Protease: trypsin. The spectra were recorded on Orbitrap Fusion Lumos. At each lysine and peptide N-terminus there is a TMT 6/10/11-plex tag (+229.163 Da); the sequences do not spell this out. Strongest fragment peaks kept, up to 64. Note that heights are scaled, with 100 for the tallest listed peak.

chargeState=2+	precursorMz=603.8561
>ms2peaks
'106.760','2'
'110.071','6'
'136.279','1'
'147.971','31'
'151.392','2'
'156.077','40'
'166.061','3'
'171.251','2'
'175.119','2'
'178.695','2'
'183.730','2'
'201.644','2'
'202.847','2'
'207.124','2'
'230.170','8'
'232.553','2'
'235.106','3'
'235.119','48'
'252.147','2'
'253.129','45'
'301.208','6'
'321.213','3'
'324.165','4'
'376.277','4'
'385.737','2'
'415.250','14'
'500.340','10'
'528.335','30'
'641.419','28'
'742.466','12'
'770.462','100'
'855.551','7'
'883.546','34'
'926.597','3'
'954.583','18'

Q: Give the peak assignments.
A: 156.077 y1+ +H, 253.129 y2+ +P, 324.165 y3+ +A, 301.208 b1+ +A, 415.250 b2+ +N, 528.335 b3+ +L, 641.419 b4+ +L, 770.462 b5+ +E, 883.546 b6+ +I, 954.583 b7+ +A, 235.119 y2-H2O+, 500.340 a3+, 742.466 a5+, 855.551 a6+, 110.071 imm. H, 230.170 intact tag

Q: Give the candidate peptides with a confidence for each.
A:
1. ANLLEIAPH 99%

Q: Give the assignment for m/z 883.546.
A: The ion b6+ gives the peak at m/z 883.546; it corresponds to the first 6 residues (ANLLEI), charge 1+.

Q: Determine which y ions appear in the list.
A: y1, y2 and y3.

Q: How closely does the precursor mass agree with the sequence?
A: Calculation gives m/z 603.8558, hence an error of +0.4 ppm.

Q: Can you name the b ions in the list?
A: b1, b2, b3, b4, b5, b6 and b7.